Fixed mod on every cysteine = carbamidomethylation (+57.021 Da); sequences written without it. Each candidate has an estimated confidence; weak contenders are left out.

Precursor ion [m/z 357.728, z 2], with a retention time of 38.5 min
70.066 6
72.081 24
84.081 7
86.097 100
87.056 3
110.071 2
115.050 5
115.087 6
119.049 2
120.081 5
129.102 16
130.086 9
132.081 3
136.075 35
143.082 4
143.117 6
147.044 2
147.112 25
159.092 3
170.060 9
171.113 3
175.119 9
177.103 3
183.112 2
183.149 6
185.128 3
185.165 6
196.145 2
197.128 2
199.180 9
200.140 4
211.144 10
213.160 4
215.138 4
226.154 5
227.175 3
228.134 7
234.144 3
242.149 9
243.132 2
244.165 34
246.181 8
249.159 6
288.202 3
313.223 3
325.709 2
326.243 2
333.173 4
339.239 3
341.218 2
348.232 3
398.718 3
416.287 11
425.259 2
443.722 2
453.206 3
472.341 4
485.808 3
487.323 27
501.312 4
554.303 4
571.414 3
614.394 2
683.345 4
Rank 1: GGIAGLVK
Est. probability: 0.95
Also possible: none found
Theoretical neutral mass: 713.4436 Da | Intensity explained: 61% | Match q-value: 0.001 | Protein: Signal recognition particle subunit SRP68 (100123460, A0A7M7GC05) | Order not shown by the fragments: G5-L6
Interpreted peaks: Imm-V at 72.081, Imm-K-NH3 at 84.081, Imm-L/I at 86.097, a2 at 87.056, b2 at 115.050, y1-H2O at 129.102, y1-NH3 at 130.086, int(GI-CO) at 143.117, y1 at 147.112, int(GI) at 171.113, int(IA) at 185.128, int(LV-CO) at 185.165, a3 at 200.140, int(LV) at 213.160, b3 at 228.134, int(GIA) at 242.149, y5^2 at 244.165, y2 at 246.181, int(AGLV) at 341.218, y4 at 416.287, y5 at 487.323

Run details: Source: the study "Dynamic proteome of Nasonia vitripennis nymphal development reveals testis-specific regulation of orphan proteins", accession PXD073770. In terms of species, the sample is from Nasonia vitripennis. The sample was digested using trypsin. For these measurements the instrument was Q Exactive HF.